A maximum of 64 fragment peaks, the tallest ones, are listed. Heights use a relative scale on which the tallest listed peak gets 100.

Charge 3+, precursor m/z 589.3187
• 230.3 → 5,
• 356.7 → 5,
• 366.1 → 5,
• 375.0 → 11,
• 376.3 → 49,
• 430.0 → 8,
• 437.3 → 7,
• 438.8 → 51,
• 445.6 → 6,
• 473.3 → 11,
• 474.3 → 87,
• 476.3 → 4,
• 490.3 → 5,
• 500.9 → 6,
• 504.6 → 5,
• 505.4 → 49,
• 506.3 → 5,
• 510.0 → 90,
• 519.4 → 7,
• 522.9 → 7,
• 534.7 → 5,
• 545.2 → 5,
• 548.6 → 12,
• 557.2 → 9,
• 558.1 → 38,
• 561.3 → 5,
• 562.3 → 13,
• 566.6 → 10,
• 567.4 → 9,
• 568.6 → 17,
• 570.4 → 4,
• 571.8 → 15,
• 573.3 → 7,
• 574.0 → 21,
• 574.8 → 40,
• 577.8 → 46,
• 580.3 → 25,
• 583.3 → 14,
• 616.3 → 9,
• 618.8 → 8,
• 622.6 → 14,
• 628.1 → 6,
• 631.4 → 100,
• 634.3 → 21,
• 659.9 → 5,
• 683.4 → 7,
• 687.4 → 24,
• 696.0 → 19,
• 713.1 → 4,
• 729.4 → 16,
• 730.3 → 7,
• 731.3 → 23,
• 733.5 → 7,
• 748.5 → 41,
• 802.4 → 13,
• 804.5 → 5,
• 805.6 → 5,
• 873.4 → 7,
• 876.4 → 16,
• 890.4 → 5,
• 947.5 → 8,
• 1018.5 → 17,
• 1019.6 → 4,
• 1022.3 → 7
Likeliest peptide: (+229.16)-AVESLM(+15.99)AANEEK(+229.16)
How sure: 99%
Other possibilities: none found
Modifications: a TMT 6/10/11-plex tag on the N-terminus, oxidation on M6 and a TMT 6/10/11-plex tag on K12
Calculated monoisotopic mass: 1764.9333 Da
Mass error: +0.5 ppm
Intensity explained: 65%
Protein match: Liprin-beta-1 (Ppfibp1, Q8C8U0)
Position in protein: 280-291
Peak assignments: 376.3 y1 | 505.4 y2 | 634.3 y3 | 748.5 y4 | 375.0 y4(2+) | 890.4 y6 | 519.4 y7(2+) | 733.5 y11(2+) | 616.3 b4 | 729.4 b5 | 876.4 b6 | 438.8 b6(2+) | 947.5 b7 | 474.3 b7(2+) | 1018.5 b8 | 510.0 b8(2+) | 631.4 b10(2+) | 696.0 b11(2+) | 731.3 y4-NH3 | 802.4 y5-NH3 | 558.1 b9-H2O(2+) | 622.6 b10-H2O(2+) | 566.6 b9(2+) or y8-H2O(2+) | 583.3 parent-H2O(3+) | 506.3 y2 isotope | 1019.6 b8 isotope

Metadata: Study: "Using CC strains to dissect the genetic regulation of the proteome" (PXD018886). Sample: Mus musculus. The sample: material: liver; strain: Collaborative Cross inbred strains (mixed); mixed: 10 Collaborative Cross mice of both sexes plus pooled reference channel. Protease: trypsin. Fragmentation by CID; spectra measured on Orbitrap Fusion Lumos. Fragments were measured at unit resolution, so match them within 0.5 m/z.